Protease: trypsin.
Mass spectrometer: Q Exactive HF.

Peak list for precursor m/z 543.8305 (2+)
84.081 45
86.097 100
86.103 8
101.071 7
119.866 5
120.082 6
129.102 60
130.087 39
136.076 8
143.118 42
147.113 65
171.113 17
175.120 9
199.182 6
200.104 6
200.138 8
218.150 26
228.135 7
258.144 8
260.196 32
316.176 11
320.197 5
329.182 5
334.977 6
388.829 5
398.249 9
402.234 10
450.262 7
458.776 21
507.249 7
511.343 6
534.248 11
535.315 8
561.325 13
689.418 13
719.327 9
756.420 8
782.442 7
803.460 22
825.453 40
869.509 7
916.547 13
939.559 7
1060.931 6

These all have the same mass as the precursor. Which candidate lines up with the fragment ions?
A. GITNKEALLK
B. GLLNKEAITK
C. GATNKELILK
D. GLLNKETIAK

GLLNKETIAK, listed as D. Matched b and y ions: 5 for A, 8 for B, 2 for C and 11 for D.

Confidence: very strong, 99%
What each peak is: imm. L/I at 86.097 | y(1) at 147.113 | y(1)-H2O at 129.102 | imm. K-NH3 at 84.081 | a(2) at 143.118 | y(1)-NH3 at 130.087 | y(2) at 218.150 | y(7) at 803.460 | y(8) 2+ at 458.776 | b(2) at 171.113 | y(5) at 561.325 | y(6) at 689.418 | y(8) at 916.547 | y(7) 2+ at 402.234 | y(2)-H2O at 200.138 | b(7) at 756.420 | parent-NH3 2+ at 535.315 | KE internal at 258.144 | y(8)-NH3 2+ at 450.262 | LN internal at 228.135 | b(8) at 869.509